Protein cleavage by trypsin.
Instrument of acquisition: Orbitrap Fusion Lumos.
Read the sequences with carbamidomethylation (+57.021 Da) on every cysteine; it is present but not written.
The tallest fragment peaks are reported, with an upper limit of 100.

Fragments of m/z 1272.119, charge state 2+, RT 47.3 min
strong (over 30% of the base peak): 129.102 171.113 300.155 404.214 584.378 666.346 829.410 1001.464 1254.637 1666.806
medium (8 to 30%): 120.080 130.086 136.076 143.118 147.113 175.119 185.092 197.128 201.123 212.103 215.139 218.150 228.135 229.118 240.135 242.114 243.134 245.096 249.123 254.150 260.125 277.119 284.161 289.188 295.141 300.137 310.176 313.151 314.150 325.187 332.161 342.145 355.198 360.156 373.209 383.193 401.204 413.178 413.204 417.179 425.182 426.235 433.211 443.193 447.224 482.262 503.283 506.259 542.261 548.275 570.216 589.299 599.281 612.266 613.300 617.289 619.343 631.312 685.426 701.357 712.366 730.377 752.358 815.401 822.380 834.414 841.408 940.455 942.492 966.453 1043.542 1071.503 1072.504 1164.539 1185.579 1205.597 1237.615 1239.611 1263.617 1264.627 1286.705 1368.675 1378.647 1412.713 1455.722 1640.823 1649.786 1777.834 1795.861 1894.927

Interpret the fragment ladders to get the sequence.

A neutral mass of 2542.223 Da follows from the precursor at m/z 1272.119 with charge 2+.

In the y series, reading runs from the C-terminus and begins at water plus a proton (19.018):
y1 147.113: +128.095 = K
y2 218.150: +71.037 = A
y3 289.188: +71.038 = A
y4 404.214: +115.026 = D
y5 503.283: +99.069 = V
y6 666.346: +163.063 = Y
y7 829.410: +163.064 = Y
y8 942.492: +113.082 = L/I
y9 1043.542: +101.050 = T
y11 1254.637: +211.095 = a gap that could be N + P
y12 1368.675: +114.038 = N
y13 1455.722: +87.047 = S
y15 1666.806: +211.084 = a gap that could be N + P
y16 1795.861: +129.055 = E
y17 1894.927: +99.066 = V
Subtract the last y ion from the whole peptide (MH+): 648.30 = a gap, left open

From the N-terminus, the b series, with one proton (1.007) as its origin:
b2 171.113: +170.106 = a gap that could be A + V, or G + L/I
b3 300.155: +129.042 = E
b4 447.224: +147.069 = F
b5 548.275: +101.051 = T

The complement of y 1894.927 lies 101.04 from b 548.275: T

Partial sequence: {170.106}EFTTVE{211.084}SN{211.095}TLYYVDAAK. L stands for leucine or isoleucine, which have the same mass.

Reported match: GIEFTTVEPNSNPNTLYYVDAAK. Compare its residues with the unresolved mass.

170.106: GI, 170.106 by calculation
211.084: PN, 211.096 by calculation
211.095: PN, 211.096 by calculation
The whole peptide comes to 2542.223 Da, against 2542.223 measured.

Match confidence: almost certain
Peaks accounted for:
- 1254.637: y11
- 1666.806: y15
- 829.410: y7
- 404.214: y4
- 666.346: y6
- 171.113: b2
- 300.155: b3
- 129.102: y1-H2O
- 503.283: y5
- 136.076: immonium Y
- 143.118: a2
- 942.492: y8
- 147.113: y1
- 201.123: y2-NH3
- 413.178: internal-PNSN
- 426.235: internal-PNTL
- 1455.722: y13
- 631.312: b6-H2O
- 120.080: immonium F
- 1368.675: y12
- 277.119: internal-EF
- 548.275: b5
- 243.134: internal-IE
- 289.188: y3
- 1649.786: y15-NH3
- 249.123: internal-FT
- 589.299: internal-PNTLY
- 447.224: b4
- 730.377: b7-H2O
- 313.151: internal-PNT
- 218.150: y2
- 1043.542: y9
- 1795.861: y16
- 1777.834: y16-H2O
- 130.086: y1-NH3
- 1237.615: y11-NH3
- 1263.617: precursor-NH3²⁺
- 212.103: internal-PN
- 1071.503: b10-NH3
- 215.139: internal-TL
- 197.128: internal-TL-H2O
- 752.358: internal-PNTLYY
- 295.141: internal-PNT-H2O
- 1894.927: y17
Probably mixed in: VETNGGAFEQVNLLAGENPNESVR/2 at m/z 1272.61, with y1 175.119, b2 229.118, y6 701.357, y7 815.401, y9 1001.464, y10 1072.504, y11 1185.579, y13 1412.713